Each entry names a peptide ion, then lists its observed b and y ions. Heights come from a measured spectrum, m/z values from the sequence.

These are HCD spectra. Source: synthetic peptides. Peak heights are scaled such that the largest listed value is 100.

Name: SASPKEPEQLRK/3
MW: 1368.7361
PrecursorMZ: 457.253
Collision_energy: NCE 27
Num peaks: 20
147.113 1 y1
159.076 41 b2
246.108 10 b3
272.682 3 y4++
303.214 1 y2
385.730 16 y6++
416.298 6 y3
450.251 2 y7++
514.298 15 y8++
544.357 14 y4
562.825 76 y9++
600.299 6 b6
606.341 100 y10++
612.323 2 b11++
641.859 10 y11++
673.399 2 y5
770.452 22 y6
826.394 2 b8
899.495 8 y7
1027.589 2 y8

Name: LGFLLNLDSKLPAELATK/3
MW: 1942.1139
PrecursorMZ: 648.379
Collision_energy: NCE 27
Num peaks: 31
147.113 7 y1
171.113 18 b2
248.160 6 y2
318.181 32 b3
365.211 23 y7++
421.753 3 y8++
431.265 16 b4
432.282 5 y4
529.316 10 y10++
544.349 5 b5
551.319 3 b10++
561.324 2 y5
586.830 8 y11++
607.861 2 b11++
632.361 6 y6
643.372 8 y12++
658.392 4 b6
700.393 46 y13++
729.414 76 y7
756.935 100 y14++
771.476 2 b7
813.477 68 y15++
842.498 8 y8
886.503 4 b8
887.011 42 y16++
915.522 85 y17++
973.535 2 b9
1057.625 4 y10
1101.630 15 b10
1172.652 3 y11
1214.714 4 b11

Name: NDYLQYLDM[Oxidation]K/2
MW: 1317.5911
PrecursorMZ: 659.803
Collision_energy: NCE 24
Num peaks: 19
147.113 5 y1
230.077 57 b2
294.148 20 y2
393.140 100 b3
407.194 2 y6++
409.175 41 y3
463.736 2 y7++
506.225 26 b4
522.259 30 y4
545.268 9 y8++
602.781 4 y9++
634.283 11 b5
685.323 66 y5
797.346 16 b6
813.381 76 y6
910.430 6 b7
926.465 76 y7
1089.529 48 y8
1204.555 4 y9

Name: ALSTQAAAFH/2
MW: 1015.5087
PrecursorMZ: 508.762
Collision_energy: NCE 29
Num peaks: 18
156.077 39 y1
185.128 60 b2
272.160 14 b3
303.145 22 y2
322.661 8 y6++
373.185 7 y7++
374.182 19 y3
416.701 7 y8++
445.219 26 y4
473.243 5 y9++
501.267 3 b5
516.257 46 y5
572.304 2 b6
643.341 1 b7
644.315 24 y6
745.363 25 y7
832.395 100 y8
945.479 1 y9

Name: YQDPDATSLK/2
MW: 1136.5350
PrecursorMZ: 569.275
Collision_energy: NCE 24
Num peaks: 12
147.113 2 y1
292.129 45 b2
347.229 2 y3
366.200 3 y7++
407.156 26 b3
448.277 2 y4
487.743 7 y9++
519.314 4 y5
634.341 2 y6
731.393 54 y7
846.420 100 y8
974.479 6 y9

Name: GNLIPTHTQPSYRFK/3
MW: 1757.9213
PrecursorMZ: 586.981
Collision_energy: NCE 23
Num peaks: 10
172.072 12 b2
285.156 26 b3
398.240 8 b4
399.219 2 y6++
582.301 3 y9++
632.825 1 y10++
681.352 100 y11++
737.894 25 y12++
794.436 9 y13++
797.430 4 y6

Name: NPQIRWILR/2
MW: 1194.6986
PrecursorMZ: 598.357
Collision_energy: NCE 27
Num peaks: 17
175.119 100 y1
212.103 5 b2
288.203 11 y2
340.162 11 b3
401.287 5 y3
428.779 2 y6++
453.246 3 b4
454.759 4 b7++
492.809 11 y7++
511.301 9 b8++
541.335 18 y8++
587.366 18 y4
609.347 10 b5
743.468 3 y5
856.552 3 y6
908.510 12 b7
1021.594 62 b8

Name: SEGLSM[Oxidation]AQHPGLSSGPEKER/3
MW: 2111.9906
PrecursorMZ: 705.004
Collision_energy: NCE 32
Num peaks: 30
175.119 6 y1
217.082 46 b2
274.103 67 b3
304.162 2 y2
329.680 3 y5++
358.190 2 y6++
387.187 7 b4
401.706 3 y7++
432.257 4 y3
445.222 4 y8++
474.219 2 b5
530.275 3 y10++
561.299 2 y4
578.801 38 y11++
647.331 17 y12++
658.352 6 y5
711.360 9 y13++
715.373 9 y6
746.879 24 y14++
802.405 8 y7
820.396 29 y15++
863.912 100 y16++
889.437 16 y8
920.455 12 y17++
948.965 71 y18++
957.409 3 b9
1002.521 3 y9
1059.543 7 y10
1156.596 51 y11
1293.655 7 y12

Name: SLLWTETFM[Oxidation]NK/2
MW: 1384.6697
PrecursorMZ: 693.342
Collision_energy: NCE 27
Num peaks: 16
147.113 2 y1
201.123 73 b2
261.156 6 y2
314.207 41 b3
408.191 9 y3
500.287 13 b4
536.742 13 y8++
555.260 11 y4
593.284 10 y9++
601.334 4 b5
656.307 22 y5
730.377 1 b6
785.350 31 y6
886.398 100 y7
1072.477 78 y8
1185.561 22 y9

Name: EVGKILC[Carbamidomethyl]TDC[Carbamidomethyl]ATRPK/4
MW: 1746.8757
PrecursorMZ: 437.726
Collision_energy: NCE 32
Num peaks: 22
147.113 11 y1
229.118 3 b2
244.166 45 y2
251.161 3 y4++
286.679 5 y5++
366.695 51 y6++
370.167 3 y9+++
400.267 26 y3
424.208 28 y7++
474.732 51 y8++
488.255 3 y12+++
501.314 86 y4
507.262 20 y13+++
554.747 88 y9++
572.352 100 y5
611.289 45 y10++
667.831 29 y11++
732.382 77 y6
760.390 3 y13++
847.409 51 y7
948.457 28 y8
1108.487 12 y9

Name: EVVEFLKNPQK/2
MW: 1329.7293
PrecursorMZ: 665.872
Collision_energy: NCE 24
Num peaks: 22
147.113 14 y1
229.118 55 b2
275.171 4 y2
328.187 21 b3
372.224 38 y3
437.761 4 y7++
457.229 22 b4
480.263 3 b8++
486.267 48 y4
502.282 19 y8++
551.816 100 y9++
601.351 15 y10++
604.298 19 b5
614.362 35 y5
717.382 21 b6
727.446 34 y6
845.477 11 b7
874.515 56 y7
959.520 28 b8
1003.557 57 y8
1102.625 36 y9
1184.631 15 b10

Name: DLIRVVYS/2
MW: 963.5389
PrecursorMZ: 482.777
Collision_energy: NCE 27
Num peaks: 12
106.050 19 y1
229.118 14 b2
269.113 53 y2
299.190 6 b5++
348.724 6 b6++
430.255 2 b7++
498.303 6 b4
597.372 20 b5
623.351 13 y5
696.440 100 b6
736.435 34 y6
859.504 29 b7

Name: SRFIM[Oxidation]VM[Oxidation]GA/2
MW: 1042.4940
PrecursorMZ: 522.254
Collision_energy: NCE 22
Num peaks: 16
147.076 27 y2
244.140 4 b2
294.112 39 y3
326.168 6 b5++
375.702 27 b6++
391.209 1 b3
393.180 18 y4
449.220 100 b7++
477.730 31 b8++
504.293 22 b4
540.216 14 y5
651.328 31 b5
750.397 56 b6
800.368 4 y7
897.432 35 b7
954.454 2 b8

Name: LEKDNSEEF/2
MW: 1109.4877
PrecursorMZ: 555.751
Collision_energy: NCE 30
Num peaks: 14
166.086 100 y1
243.134 25 b2
295.129 7 y2
344.169 2 b6++
371.229 3 b3
408.690 10 b7++
473.212 6 b8++
486.256 7 b4
600.299 7 b5
687.331 13 b6
816.373 21 b7
868.368 31 y7
945.416 30 b8
997.411 14 y8